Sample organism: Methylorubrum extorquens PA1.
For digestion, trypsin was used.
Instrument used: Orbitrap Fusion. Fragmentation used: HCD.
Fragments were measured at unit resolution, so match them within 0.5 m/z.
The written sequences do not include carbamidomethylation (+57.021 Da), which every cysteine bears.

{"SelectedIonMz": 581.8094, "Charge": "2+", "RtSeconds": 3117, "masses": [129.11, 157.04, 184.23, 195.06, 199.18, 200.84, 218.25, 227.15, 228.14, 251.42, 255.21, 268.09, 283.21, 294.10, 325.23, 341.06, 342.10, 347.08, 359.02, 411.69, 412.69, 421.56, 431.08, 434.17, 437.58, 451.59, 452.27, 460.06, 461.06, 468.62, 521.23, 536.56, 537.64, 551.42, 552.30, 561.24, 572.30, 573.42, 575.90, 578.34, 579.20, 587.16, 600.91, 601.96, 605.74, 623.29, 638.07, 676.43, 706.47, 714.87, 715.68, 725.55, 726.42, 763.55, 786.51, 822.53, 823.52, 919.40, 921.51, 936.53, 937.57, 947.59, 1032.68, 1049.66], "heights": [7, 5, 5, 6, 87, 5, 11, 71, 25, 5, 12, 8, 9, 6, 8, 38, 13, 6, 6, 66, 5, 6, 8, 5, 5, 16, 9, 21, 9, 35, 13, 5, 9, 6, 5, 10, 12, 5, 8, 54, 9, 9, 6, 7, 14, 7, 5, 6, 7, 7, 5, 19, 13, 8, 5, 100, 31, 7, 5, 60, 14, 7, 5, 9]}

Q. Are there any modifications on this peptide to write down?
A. Negative.

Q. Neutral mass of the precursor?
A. M = (m/z − 1.00728) × 2 = 1161.604 Da.

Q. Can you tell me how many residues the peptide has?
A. The peptide is 11 residues long.

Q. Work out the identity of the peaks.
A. 218.25 (y2 +AK), 434.17 (y4 +SE), 521.23 (y5 +S), 578.34 (y6 +G), 725.55 (y7 +F), 822.53 (y8 +P), 411.69 (y8^2), 936.53 (y9 +N), 468.62 (y9^2), 1049.66 (y10 +L), 227.15 (b2 +IL), 129.11 (y1-H2O), 561.24 (y6-NH3), 919.40 (y9-NH3), 199.18 (a2), 579.20 (y6 iso1), 823.52 (y8 iso1), 937.57 (y9 iso1)

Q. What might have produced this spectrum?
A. ILNPFGSSEAK, 0.99

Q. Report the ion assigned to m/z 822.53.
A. You are looking at y8 at m/z 822.53, which corresponds to the last 8 residues (PFGSSEAK), charge 1+.

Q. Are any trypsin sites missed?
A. It has none.

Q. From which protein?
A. DUF3597 domain-containing protein (KEC54_25235, A0AAX3WFK1), residues 11 to 21; the same sequence is also encoded elsewhere (other genes: 1).